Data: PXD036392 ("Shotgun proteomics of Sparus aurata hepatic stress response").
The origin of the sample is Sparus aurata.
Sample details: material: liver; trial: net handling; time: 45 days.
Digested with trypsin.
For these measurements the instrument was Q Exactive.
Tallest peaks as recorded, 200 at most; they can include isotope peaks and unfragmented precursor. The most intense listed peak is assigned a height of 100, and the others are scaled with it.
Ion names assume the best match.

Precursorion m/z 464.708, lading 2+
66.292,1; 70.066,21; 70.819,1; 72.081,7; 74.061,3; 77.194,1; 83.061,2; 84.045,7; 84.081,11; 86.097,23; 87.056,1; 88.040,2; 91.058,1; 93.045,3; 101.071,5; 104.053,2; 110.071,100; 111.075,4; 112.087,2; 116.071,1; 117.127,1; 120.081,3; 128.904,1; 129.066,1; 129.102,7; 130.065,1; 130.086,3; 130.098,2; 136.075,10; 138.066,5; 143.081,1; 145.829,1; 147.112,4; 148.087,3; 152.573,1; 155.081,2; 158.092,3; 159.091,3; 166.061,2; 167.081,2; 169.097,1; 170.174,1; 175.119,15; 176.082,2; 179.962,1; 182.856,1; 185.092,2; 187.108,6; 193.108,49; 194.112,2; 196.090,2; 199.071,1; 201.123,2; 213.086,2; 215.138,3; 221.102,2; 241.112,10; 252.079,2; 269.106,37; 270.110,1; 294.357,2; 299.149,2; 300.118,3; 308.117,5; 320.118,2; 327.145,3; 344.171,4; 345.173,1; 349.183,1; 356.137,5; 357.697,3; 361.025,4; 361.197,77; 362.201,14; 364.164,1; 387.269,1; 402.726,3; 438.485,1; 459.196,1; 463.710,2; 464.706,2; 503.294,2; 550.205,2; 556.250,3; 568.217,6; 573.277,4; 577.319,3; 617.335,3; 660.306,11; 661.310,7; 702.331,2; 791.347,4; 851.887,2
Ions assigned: y1 at 175.119 | y2 at 361.197 | y4 at 573.277 | y5 at 660.306 | y6 at 791.347 | b2 at 269.106 | b3 at 356.137 | b5 at 568.217 | y1-17 at 158.092 | y2-17 at 344.171 | y3-17 at 459.196 | y4-17 at 556.250 | b5-18 at 550.205 | a2 at 241.112 | parent^2 at 464.706 | SP-18 internal at 167.081 | SP internal at 185.092 | PD internal at 213.086 | SPD internal at 300.118 | imm(P) at 70.066 | imm(D) at 88.040 | imm(M) at 104.053 | imm(H) at 110.071 | imm(R-17) at 112.087 | imm(W) at 159.091 | imm(H)+i at 111.075 | b2+i at 270.110 | y2-17+i at 345.173 | y2+i at 362.201 | y5+i at 661.310
Interpretation: HMSPDWR
Estimated confidence: confident, 99%
Modified residues: none; Molecular formula: C40H57N13O11S; Matched intensity: 60%; Bond coverage: 5 of 6; Source protein: Uncharacterized protein (A0A671Y5V6); Protein's organism: Sparus aurata